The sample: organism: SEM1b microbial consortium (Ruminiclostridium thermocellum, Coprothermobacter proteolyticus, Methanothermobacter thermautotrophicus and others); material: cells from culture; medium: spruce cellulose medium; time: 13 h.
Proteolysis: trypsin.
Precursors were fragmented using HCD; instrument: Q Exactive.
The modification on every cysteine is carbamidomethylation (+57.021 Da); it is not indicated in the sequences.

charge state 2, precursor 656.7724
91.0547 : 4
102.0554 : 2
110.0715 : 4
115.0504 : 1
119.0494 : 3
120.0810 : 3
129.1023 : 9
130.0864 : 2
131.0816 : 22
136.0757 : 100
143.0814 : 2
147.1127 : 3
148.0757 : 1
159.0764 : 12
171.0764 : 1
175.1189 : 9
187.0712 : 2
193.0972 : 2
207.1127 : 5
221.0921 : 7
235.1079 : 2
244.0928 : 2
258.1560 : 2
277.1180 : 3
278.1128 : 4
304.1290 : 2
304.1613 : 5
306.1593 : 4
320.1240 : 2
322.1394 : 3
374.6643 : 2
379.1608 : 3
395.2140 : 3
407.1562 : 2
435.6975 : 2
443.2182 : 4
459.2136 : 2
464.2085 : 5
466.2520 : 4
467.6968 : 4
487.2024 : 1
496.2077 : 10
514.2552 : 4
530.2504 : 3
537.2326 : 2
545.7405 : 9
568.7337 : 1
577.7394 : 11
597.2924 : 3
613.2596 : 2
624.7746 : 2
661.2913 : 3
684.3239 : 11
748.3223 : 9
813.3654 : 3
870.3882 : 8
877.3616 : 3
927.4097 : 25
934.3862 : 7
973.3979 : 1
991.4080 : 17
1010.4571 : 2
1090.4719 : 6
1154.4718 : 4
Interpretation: SAYGGESM(ox)AHMR
Confidence: 98%
Could also be: none
Mods: oxidation on M8
Calculated monoisotopic mass: 1311.5336 Da
Explained intensity: 86%
Bonds covered: 11 of 11
Measured neutral mass: 1311.530 Da
Fragment ions: 102.06 -> imm(E); 110.07 -> imm(H); 115.05 -> int. GG; 131.08 -> a2; 136.08 -> imm(Y); 159.08 -> b2; 175.12 -> y1; 187.07 -> int. GE; 193.10 -> int. YG-CO; 207.11 -> int. AY-CO; 221.09 -> int. YG; 235.11 -> int. AY; 244.09 -> int. GGE; 278.11 -> int. YGG; 304.13 -> b3-H2O; 306.16 -> y2; 322.14 -> b3; 374.66 -> y6²⁺; 379.16 -> b4; 407.16 -> int. YGGE; 435.70 -> y8-CH4SO²⁺; 443.22 -> y3; 464.21 -> y9-CH4SO²⁺; 467.70 -> y8²⁺; 487.20 -> y9-H2O²⁺; 496.21 -> y9²⁺; 514.26 -> y4; 545.74 -> y10-CH4SO²⁺; 568.73 -> y10-H2O²⁺; 577.74 -> y10²⁺; 597.29 -> y5-CH4SO; 613.26 -> y11²⁺; 624.77 -> parent-CH4SO²⁺; 661.29 -> y5; 684.32 -> y6-CH4SO; 748.32 -> y6; 813.37 -> y7-CH4SO; 870.39 -> y8-CH4SO; 877.36 -> y7; 927.41 -> y9-CH4SO; 934.39 -> y8; 973.40 -> y9-H2O; 991.41 -> y9; 1090.47 -> y10-CH4SO; 1154.47 -> y10